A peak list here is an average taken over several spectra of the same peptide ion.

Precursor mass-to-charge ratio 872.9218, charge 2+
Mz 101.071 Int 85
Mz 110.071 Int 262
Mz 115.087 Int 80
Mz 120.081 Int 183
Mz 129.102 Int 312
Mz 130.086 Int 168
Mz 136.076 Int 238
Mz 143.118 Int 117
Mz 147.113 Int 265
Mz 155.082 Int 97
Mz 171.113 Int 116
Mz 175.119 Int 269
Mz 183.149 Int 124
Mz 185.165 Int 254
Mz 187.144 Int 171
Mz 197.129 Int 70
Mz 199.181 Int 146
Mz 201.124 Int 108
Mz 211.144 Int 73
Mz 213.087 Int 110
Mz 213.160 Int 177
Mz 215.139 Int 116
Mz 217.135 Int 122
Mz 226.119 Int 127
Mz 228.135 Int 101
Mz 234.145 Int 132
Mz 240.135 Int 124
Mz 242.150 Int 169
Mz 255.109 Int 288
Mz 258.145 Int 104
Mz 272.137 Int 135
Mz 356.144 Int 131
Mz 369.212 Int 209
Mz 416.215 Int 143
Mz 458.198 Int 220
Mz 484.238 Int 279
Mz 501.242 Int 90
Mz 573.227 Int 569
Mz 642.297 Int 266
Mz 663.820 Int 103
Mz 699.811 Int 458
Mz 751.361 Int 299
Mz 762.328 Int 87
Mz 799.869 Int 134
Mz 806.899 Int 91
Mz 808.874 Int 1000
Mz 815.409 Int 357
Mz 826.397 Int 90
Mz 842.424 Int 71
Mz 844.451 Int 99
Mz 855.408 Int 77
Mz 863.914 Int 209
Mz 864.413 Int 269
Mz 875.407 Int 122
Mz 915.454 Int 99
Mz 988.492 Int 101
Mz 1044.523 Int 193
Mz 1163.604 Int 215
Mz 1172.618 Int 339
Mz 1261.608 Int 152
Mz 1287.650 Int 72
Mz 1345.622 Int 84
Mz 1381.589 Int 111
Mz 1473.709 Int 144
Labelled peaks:
y3 +LSK-(+21.98): 369.212
y4 +D: 484.238
y6 +YD: 762.328
y7 +I: 875.407
y8 +I: 988.492
y10 +AL: 1172.618
y11 +D: 1287.650
y13 +GE: 1473.709
y14++ +R: 815.409
b2 +DR: 272.137
b4 +GE: 458.198
b5 +D: 573.227
b11: 1261.608
y14-NH3++: 806.899
b2-NH3: 255.109
precursor-H2O++: 863.914
precursor-NH3++: 864.413
Imm-Y: 136.076
Proposed peptides:
- DRGEDALIIYDDLSK + a sodium ion in place of a proton (+21.982 Da) (site open)	near certain, 99%

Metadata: The origin of the sample is Escherichia coli. These are HCD spectra.